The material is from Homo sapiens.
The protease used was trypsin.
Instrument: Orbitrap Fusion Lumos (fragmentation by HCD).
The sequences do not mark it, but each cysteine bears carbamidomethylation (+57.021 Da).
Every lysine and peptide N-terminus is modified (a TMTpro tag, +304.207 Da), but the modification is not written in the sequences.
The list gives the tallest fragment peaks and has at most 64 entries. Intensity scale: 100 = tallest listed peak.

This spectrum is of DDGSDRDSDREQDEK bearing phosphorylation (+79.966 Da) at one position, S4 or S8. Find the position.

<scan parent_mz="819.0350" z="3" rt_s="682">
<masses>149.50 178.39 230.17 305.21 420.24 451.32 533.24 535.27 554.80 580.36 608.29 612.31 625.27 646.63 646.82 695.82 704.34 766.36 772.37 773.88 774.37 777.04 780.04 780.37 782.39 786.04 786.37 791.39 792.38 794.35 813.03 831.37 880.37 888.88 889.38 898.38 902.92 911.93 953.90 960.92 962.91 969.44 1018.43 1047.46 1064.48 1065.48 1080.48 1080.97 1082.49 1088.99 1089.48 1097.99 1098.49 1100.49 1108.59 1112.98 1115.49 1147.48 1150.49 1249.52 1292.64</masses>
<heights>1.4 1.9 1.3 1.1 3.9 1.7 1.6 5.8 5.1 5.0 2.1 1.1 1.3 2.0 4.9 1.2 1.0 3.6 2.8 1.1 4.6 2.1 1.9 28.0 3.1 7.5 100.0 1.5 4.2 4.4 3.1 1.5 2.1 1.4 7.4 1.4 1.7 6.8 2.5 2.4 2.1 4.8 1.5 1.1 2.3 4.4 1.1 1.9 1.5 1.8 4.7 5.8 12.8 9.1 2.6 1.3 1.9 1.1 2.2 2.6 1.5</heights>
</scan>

The modification is on S8: DDGSDRDS(ph)DREQDEK. Evidence: b7++ at 533.24, b5+ at 794.35 and b7+ at 1065.48. Fits S8. Does not fit S4.

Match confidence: 99%
Ion assignments: 451.32 y1+; 580.36 y2+; 1108.59 y6+; 554.80 y6++; 612.31 y7++; 695.82 y8++; 831.37 y10++; 960.92 y13++; 1018.43 y14++; 420.24 b1+; 535.27 b2+; 794.35 b5+; 1065.48 b7+; 533.24 b7++; 1292.64 y8-H3PO4+; 646.82 y8-H3PO4++; 704.34 y9-H3PO4++; 782.39 y10-H3PO4++; 880.37 y11-NH3++; 911.93 y13-H3PO4++; 969.44 y14-H3PO4++; 1047.46 b7-H2O+; 1249.52 b9-H3PO4+; 625.27 b9-H3PO4++; 889.38 b13-H3PO4++; 953.90 b14-H3PO4++; 786.37 precursor-H3PO4+++; 813.03 precursor-H2O+++; 305.21 whole tag